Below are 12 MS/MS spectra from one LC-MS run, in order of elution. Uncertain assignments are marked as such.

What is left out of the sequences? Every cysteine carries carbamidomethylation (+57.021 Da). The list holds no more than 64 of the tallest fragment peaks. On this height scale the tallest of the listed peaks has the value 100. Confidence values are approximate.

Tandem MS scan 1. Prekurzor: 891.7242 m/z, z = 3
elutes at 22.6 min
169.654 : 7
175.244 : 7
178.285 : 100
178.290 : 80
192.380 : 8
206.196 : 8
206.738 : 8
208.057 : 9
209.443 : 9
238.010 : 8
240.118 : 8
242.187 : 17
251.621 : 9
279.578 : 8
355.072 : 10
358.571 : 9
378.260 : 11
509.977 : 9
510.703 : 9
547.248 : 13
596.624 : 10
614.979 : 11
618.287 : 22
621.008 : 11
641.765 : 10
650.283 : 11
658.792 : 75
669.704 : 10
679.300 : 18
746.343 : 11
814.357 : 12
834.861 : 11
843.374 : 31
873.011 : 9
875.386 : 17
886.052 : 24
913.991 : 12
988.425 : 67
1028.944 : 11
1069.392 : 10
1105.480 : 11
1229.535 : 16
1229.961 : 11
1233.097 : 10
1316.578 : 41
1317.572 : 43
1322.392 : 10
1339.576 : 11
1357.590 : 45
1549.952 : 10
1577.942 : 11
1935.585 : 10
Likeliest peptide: KDEPTQSSDPGSQPNSE[+14.0157]EQAGGEER [0.40]
Assigned peaks:
m/z 547.248: y5
m/z 618.287: y6
m/z 746.343: y7
m/z 875.386: y8
m/z 1105.480: y10
m/z 1316.578: y12
m/z 658.792: y12++
m/z 843.374: y16++
m/z 988.425: b9
m/z 1229.535: b12
m/z 1357.590: b13
m/z 679.300: b13++
m/z 650.283: y12-NH3++
m/z 834.861: y16-NH3++
m/z 1339.576: b13-H2O
m/z 886.052: precursor-NH3+++
m/z 1317.572: y12 isotope

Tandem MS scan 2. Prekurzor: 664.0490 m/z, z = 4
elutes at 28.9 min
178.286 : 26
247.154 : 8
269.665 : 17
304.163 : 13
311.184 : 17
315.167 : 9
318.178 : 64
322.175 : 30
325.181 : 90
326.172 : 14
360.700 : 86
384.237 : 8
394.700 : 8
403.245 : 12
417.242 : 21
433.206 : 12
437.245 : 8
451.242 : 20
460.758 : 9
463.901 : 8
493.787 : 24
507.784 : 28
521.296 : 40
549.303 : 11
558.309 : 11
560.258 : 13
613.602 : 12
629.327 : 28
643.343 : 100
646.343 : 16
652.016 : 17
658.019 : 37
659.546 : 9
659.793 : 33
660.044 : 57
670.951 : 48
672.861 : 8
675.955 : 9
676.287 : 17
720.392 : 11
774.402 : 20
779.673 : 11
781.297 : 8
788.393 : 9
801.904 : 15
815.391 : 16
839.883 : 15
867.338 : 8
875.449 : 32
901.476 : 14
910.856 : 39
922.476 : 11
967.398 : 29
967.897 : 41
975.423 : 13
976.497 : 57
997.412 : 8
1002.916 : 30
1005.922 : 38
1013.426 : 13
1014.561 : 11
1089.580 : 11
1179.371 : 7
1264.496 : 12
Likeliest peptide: RLNHQAISATHCCECGDPIDE[+14.0157]R [0.75]; else RLNHQAISATHCCECGDPID[+14.0157]ER [0.10]
Same sequence; the site is what is uncertain.
Assigned peaks for the leading candidate:
m/z 318.178: y2
m/z 433.206: y3
m/z 643.343: y5
m/z 322.175: y5++
m/z 815.391: y7
m/z 975.423: y8
m/z 1264.496: y10
m/z 781.297: y12++
m/z 867.338: y14++
m/z 910.856: y15++
m/z 967.398: y16++
m/z 1002.916: y17++
m/z 384.237: b3
m/z 521.296: b4
m/z 325.181: b5++
m/z 720.392: b6
m/z 360.700: b6++
m/z 417.242: b7++
m/z 460.758: b8++
m/z 463.901: b12+++
m/z 839.883: b14++
m/z 560.258: b14+++
m/z 613.602: b15+++
m/z 1005.922: b17++
m/z 670.951: b17+++
m/z 997.412: b17-NH3++
m/z 659.546: precursor-H2O++++
m/z 659.793: precursor-NH3++++
m/z 326.172: internal DPI
m/z 660.044: precursor-NH3++++ isotope
m/z 967.897: y16++ isotope

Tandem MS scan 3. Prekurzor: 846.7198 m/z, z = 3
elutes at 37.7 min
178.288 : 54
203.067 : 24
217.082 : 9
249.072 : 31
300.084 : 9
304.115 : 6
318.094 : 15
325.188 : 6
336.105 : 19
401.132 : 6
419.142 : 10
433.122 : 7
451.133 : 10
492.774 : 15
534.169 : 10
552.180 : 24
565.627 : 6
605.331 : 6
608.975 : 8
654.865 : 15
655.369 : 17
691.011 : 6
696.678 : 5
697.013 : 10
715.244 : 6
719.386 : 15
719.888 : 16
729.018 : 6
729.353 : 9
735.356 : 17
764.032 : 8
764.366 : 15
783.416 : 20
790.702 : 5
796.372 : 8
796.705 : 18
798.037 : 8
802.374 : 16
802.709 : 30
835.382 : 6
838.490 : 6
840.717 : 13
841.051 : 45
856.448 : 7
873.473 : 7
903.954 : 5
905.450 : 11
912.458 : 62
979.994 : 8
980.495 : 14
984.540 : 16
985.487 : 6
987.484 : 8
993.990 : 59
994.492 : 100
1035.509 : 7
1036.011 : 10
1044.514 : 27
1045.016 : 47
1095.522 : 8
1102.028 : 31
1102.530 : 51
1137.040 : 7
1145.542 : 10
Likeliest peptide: unidentified

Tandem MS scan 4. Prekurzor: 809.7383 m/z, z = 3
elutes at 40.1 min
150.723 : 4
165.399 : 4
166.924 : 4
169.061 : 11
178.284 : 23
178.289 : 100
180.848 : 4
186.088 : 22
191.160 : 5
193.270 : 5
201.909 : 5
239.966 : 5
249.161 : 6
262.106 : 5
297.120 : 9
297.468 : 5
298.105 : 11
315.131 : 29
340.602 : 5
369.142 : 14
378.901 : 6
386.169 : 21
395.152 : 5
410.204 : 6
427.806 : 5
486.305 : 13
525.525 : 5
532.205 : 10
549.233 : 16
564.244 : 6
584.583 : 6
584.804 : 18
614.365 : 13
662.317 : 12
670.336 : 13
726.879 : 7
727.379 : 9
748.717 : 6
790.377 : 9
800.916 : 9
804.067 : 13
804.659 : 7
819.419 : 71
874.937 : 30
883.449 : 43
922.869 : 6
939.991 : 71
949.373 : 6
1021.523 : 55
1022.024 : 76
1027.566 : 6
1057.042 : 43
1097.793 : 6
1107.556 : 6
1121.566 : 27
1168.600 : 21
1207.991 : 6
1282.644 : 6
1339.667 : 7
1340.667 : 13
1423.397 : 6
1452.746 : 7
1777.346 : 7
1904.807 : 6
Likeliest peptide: ANEAYLQGQLGNPK[+27.9949]GEDQPNKK [0.65]
Assigned peaks:
m/z 486.305: y4
m/z 614.365: y5
m/z 1168.600: y10
m/z 584.804: y10++
m/z 1282.644: y11
m/z 1339.667: y12
m/z 670.336: y12++
m/z 1452.746: y13
m/z 726.879: y13++
m/z 819.419: y15++
m/z 883.449: y16++
m/z 939.991: y17++
m/z 1021.523: y18++
m/z 1057.042: y19++
m/z 1121.566: y20++
m/z 186.088: b2
m/z 315.131: b3
m/z 386.169: b4
m/z 549.233: b5
m/z 662.317: b6
m/z 790.377: b7
m/z 874.937: y16-NH3++
m/z 169.061: b2-NH3
m/z 297.120: b3-H2O
m/z 298.105: b3-NH3
m/z 369.142: b4-NH3
m/z 532.205: b5-NH3
m/z 804.067: precursor-NH3+++
m/z 727.379: y13++ isotope
m/z 1022.024: y18++ isotope

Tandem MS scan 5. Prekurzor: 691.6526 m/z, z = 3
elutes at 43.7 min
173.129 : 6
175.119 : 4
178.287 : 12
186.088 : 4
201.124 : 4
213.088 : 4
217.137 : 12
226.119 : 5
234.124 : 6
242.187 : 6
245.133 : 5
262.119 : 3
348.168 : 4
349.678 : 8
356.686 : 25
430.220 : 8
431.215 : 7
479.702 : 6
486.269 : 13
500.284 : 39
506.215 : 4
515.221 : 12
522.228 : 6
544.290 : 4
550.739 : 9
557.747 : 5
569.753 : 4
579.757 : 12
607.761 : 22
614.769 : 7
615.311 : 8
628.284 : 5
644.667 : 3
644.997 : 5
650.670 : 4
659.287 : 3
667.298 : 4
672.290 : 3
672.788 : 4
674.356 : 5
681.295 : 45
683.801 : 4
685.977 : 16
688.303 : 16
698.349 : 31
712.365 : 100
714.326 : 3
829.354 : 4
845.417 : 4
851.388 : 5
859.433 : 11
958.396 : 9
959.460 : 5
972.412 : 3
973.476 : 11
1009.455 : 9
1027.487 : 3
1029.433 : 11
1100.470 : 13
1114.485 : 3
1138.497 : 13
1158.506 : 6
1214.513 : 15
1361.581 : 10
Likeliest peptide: unknown

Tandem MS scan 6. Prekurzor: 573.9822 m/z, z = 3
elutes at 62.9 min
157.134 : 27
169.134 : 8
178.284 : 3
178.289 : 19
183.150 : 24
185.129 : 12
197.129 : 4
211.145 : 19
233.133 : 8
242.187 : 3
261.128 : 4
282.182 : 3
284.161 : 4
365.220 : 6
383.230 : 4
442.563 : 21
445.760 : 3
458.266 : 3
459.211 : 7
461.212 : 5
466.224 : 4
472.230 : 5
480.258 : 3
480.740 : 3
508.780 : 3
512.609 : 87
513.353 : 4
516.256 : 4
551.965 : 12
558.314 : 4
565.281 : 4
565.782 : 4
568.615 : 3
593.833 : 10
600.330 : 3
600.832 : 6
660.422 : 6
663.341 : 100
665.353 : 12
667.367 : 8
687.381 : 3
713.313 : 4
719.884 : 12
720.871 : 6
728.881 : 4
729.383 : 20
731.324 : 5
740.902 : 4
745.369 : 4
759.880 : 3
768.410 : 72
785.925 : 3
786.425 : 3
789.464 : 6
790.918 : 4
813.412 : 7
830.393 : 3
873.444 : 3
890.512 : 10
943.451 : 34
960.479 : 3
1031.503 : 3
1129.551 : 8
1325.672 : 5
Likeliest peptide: ALPLPVSVPSHCALMK [0.90]
Assigned peaks:
m/z 943.451: y8
m/z 472.230: y8++
m/z 1129.551: y10
m/z 565.281: y10++
m/z 1325.672: y12
m/z 663.341: y12++
m/z 719.884: y13++
m/z 480.258: y13+++
m/z 768.410: y14++
m/z 512.609: y14+++
m/z 185.129: b2
m/z 282.182: b3
m/z 665.353: b13++
m/z 261.128: y2-NH3
m/z 157.134: a2
m/z 169.134: internal PV-CO
m/z 183.150: internal LP-CO
m/z 197.129: internal PV
m/z 211.145: internal LP
m/z 284.161: internal PVS
m/z 383.230: internal PVSV
m/z 565.782: y10++ isotope

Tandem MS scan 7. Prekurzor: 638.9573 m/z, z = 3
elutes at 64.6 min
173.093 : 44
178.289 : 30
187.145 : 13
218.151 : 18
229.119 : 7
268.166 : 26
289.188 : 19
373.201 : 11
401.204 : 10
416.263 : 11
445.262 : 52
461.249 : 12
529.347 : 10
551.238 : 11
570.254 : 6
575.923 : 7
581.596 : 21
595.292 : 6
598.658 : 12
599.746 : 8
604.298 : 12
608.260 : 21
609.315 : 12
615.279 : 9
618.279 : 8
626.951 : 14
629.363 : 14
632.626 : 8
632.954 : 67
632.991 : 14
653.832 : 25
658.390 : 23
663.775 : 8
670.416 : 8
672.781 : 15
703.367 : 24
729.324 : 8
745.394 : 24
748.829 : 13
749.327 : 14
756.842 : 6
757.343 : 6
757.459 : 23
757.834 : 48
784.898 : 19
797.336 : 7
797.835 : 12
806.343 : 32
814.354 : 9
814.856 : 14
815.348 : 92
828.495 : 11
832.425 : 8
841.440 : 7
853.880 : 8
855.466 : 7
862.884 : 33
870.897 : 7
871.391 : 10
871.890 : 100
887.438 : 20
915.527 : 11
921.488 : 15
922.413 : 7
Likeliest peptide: unknown

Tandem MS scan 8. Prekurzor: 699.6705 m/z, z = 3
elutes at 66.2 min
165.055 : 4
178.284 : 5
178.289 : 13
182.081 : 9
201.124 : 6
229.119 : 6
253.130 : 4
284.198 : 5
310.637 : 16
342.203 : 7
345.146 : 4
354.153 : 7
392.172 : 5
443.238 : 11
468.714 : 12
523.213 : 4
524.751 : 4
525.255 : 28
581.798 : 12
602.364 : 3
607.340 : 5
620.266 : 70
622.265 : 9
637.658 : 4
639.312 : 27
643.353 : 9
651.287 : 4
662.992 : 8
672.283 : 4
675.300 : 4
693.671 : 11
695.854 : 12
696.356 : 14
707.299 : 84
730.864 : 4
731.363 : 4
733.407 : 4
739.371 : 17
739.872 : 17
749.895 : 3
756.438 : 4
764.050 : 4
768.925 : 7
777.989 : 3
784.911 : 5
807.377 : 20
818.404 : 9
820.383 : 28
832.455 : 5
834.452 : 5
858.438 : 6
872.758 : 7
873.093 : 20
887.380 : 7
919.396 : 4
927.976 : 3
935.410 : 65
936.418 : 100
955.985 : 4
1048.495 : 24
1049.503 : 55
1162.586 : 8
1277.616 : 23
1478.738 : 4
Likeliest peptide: NHLNGN[+0.9840]GVEIIDISPMGCR [0.45]; else NHLN[+0.9840]GNGVEIIDISPMGCR [0.30]; else N[+0.9840]HLNGNGVEIIDISPMGCR [0.20]
Same sequence; the site is what is uncertain.
Assigned peaks for the leading candidate:
m/z 392.172: y3
m/z 523.213: y4
m/z 620.266: y5
m/z 310.637: y5++
m/z 707.299: y6
m/z 354.153: y6++
m/z 820.383: y7
m/z 935.410: y8
m/z 1048.495: y9
m/z 524.751: y9++
m/z 651.287: b6
m/z 807.377: b8
m/z 936.418: b9
m/z 468.714: b9++
m/z 1049.503: b10
m/z 525.255: b10++
m/z 1162.586: b11
m/z 581.798: b11++
m/z 1277.616: b12
m/z 639.312: b12++
m/z 695.854: b13++
m/z 739.371: b14++
m/z 345.146: y6-H2O++
m/z 919.396: b9-NH3
m/z 693.671: precursor-H2O+++
m/z 201.124: internal IS
m/z 229.119: internal VE
m/z 342.203: internal VEI
m/z 696.356: b13++ isotope
m/z 739.872: b14++ isotope

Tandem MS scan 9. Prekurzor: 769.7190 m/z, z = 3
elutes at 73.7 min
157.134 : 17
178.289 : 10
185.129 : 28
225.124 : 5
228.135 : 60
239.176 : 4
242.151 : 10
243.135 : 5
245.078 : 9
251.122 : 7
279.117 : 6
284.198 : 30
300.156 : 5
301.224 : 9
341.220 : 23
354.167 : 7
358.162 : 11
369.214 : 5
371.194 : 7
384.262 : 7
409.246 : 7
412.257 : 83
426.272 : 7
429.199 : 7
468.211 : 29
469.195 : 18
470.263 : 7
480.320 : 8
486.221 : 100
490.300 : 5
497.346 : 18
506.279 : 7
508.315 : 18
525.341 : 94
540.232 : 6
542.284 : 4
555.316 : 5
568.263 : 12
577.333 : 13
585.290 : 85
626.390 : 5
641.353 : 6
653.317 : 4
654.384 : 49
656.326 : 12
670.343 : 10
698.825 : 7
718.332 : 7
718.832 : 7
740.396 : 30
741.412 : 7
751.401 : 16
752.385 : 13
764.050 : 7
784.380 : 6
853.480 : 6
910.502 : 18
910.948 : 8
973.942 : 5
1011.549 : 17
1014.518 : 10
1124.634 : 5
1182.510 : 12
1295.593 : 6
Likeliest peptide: MFYTMVHNSAITGIYSTTLR selected as M+1 [0.90]
Assigned peaks:
m/z 490.300: y4
m/z 577.333: y5
m/z 740.396: y6
m/z 853.480: y7
m/z 910.502: y8
m/z 1011.549: y9
m/z 506.279: y9++
m/z 1124.634: y10
m/z 1014.518: y18++
m/z 279.117: b2
m/z 1182.510: b10
m/z 1295.593: b11
m/z 698.825: b12++
m/z 718.332: b13-H2O++
m/z 251.122: a2
m/z 718.832: b13-H2O++ isotope

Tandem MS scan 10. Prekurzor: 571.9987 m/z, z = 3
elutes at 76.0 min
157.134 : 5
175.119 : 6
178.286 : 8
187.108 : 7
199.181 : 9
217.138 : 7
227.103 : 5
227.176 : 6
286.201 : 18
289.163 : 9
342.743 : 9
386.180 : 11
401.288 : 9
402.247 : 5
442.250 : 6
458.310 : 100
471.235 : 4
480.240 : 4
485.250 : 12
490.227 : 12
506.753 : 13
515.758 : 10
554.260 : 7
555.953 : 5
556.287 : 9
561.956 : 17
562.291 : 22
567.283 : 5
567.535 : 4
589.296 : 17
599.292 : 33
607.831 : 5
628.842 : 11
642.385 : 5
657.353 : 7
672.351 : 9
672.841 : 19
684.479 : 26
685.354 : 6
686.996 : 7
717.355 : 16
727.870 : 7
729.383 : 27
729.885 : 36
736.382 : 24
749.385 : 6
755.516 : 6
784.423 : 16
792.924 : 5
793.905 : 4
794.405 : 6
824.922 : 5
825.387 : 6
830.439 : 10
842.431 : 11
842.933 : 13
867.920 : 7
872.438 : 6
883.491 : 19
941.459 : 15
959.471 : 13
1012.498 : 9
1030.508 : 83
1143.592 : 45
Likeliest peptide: KGE[+14.0157]LTVDDSAIIGIIR [0.70]; else K[+14.0157]GELTVDDSAIIGIIR [0.15]
Same sequence; the site is what is uncertain.
Assigned peaks for the leading candidate:
m/z 175.119: y1
m/z 401.288: y3
m/z 458.310: y4
m/z 286.201: y5++
m/z 684.479: y6
m/z 342.743: y6++
m/z 755.516: y7
m/z 642.385: b6
m/z 872.438: b8
m/z 959.471: b9
m/z 480.240: b9++
m/z 1030.508: b10
m/z 515.758: b10++
m/z 1143.592: b11
m/z 628.842: b12++
m/z 657.353: b13++
m/z 941.459: b9-H2O
m/z 471.235: b9-H2O++
m/z 1012.498: b10-H2O
m/z 506.753: b10-H2O++
m/z 199.181: internal II-CO
m/z 227.176: internal II

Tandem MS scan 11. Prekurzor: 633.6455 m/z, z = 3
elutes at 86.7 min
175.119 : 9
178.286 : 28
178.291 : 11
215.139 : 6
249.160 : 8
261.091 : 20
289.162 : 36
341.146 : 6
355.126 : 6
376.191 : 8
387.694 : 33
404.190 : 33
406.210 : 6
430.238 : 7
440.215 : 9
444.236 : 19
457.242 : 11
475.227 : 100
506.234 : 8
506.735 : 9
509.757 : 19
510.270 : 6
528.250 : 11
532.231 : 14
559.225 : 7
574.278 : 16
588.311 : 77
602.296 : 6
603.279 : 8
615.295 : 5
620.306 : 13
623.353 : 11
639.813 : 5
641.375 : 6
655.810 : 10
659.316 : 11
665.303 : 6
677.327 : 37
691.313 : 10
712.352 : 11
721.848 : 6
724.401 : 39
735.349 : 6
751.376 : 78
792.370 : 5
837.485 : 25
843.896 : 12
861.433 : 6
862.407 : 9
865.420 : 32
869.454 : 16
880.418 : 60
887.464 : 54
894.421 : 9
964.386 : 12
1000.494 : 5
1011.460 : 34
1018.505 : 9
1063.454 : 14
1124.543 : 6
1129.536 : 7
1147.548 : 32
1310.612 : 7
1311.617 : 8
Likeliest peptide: QQTVYGPLMEYIADNR selected as M+1 [0.90]
Assigned peaks:
m/z 175.119: y1
m/z 289.162: y2
m/z 404.190: y3
m/z 475.227: y4
m/z 588.311: y5
m/z 751.376: y6
m/z 376.191: y6++
m/z 880.418: y7
m/z 1011.460: y8
m/z 506.234: y8++
m/z 1124.543: y9
m/z 639.813: y11++
m/z 457.242: b4
m/z 620.306: b5
m/z 677.327: b6
m/z 887.464: b8
m/z 1018.505: b9
m/z 1147.548: b10
m/z 1310.612: b11
m/z 862.407: y7-H2O
m/z 341.146: b3-NH3
m/z 440.215: b4-NH3
m/z 602.296: b5-H2O
m/z 603.279: b5-NH3
m/z 659.316: b6-H2O
m/z 869.454: b8-H2O
m/z 1000.494: b9-H2O
m/z 1129.536: b10-H2O
m/z 261.091: internal ME
m/z 506.735: y8++ isotope
m/z 1311.617: b11 isotope

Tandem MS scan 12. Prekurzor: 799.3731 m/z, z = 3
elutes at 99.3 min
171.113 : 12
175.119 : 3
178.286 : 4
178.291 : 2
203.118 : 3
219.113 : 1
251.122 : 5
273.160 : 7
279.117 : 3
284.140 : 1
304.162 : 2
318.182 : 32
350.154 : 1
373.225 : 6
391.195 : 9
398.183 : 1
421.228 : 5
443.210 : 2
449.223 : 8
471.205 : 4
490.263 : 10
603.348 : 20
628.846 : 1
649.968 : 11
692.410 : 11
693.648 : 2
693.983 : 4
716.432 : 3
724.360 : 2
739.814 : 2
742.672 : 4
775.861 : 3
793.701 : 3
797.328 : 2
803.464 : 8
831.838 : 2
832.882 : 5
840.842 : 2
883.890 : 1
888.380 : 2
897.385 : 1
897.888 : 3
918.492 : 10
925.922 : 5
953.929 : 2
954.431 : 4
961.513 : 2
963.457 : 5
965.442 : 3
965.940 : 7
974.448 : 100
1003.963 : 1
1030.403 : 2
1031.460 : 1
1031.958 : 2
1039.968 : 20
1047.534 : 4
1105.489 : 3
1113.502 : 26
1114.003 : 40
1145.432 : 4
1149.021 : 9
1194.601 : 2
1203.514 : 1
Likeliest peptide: no reliable match

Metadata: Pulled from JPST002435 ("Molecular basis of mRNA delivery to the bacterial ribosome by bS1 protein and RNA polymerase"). Species of origin: Escherichia coli. The digesting enzyme was trypsin. MS/MS on Orbitrap Fusion Lumos, fragmentation by HCD.